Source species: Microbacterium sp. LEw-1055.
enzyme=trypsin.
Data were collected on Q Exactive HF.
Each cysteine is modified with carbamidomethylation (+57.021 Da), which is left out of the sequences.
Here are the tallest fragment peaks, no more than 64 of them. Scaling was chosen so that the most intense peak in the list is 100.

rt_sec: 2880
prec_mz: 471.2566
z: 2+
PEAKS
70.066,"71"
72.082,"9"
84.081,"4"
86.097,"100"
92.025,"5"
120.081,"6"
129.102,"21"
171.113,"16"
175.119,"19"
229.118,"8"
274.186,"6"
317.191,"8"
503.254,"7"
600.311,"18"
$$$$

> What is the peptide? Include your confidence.
LDLPADAAR - near certain, 99%

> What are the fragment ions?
{"y1": 175.119, "y3": 317.191, "y5": 503.254, "y6": 600.311, "b2": 229.118, "immonium P": 70.066, "immonium L/I": 86.097}

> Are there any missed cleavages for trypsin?
Count: 0.